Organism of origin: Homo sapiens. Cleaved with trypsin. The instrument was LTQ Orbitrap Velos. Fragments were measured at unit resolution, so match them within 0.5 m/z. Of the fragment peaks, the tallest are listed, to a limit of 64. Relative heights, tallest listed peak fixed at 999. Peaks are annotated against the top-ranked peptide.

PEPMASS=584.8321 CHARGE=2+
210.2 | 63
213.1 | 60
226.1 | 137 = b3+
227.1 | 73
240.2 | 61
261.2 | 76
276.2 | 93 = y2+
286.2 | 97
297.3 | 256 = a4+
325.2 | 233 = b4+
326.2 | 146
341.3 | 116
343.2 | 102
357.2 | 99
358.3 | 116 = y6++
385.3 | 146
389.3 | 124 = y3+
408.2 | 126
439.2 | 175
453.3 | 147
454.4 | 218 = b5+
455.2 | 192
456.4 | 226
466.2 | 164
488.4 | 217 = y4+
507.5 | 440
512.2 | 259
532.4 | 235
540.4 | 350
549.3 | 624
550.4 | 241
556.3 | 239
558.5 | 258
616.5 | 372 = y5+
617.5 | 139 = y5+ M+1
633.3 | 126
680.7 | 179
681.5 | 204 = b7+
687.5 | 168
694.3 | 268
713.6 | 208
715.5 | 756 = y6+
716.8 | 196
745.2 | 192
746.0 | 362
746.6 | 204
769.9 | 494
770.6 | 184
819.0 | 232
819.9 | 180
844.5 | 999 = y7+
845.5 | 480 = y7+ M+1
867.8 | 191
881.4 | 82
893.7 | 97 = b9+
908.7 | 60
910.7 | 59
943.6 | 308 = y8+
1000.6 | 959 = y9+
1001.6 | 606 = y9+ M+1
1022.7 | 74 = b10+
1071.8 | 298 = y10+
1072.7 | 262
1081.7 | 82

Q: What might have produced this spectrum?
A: PAGVEVQVLEK (prob. 99%)

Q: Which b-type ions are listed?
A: b3, b4, b5, b7, b9 and b10.

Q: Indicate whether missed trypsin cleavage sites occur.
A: No missed sites.